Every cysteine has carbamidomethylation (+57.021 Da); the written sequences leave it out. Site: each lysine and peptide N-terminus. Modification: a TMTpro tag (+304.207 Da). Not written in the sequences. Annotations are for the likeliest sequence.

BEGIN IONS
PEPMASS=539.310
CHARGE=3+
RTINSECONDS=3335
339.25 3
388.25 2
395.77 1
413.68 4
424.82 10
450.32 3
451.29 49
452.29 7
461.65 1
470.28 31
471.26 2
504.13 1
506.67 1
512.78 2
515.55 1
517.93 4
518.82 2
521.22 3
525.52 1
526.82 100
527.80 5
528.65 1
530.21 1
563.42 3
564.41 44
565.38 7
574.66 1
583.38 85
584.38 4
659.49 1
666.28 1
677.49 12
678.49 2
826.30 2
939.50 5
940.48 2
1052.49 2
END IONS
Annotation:
451.29,y1 +K
564.41,y2 +I
939.50,y6
563.42,y8++ +SV
677.49,b4
1052.49,b8
526.82,b8++
583.38,b9++ +I
517.93,b8-H2O++
452.29,y1 iso1
565.38,y2 iso1
940.48,y6 iso1
Suggested sequence: ADSVSSSNIK (0.95)
Modified residues: only the fixed ones | Elemental formula: C56[13C]14H120N14[15N]4O24 | Monoisotopic mass: 1614.9074 Da | Intensity explained: 78% | Backbone bonds with an ion: 4 of 9 | Protein: Nuclear cap-binding protein subunit 3 (NCBP3, Q53F19) | Protein positions: 442-451 | Taxon: Homo sapiens | Stretches of unproven order: A1-D2, S3-V4, S5-N8

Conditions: The material is from Homo sapiens. Recorded for this sample: material: retina (macular punch inferior to fovea); mixed in multiplex: post-mortem interval 12 h and 18 h, 7 donors; fraction: high pH fraction 24% acetonitrile. The digest was prepared with trypsin. These are CID spectra acquired on Orbitrap Eclipse. Fragment masses are of low resolution, good to about 0.5 m/z.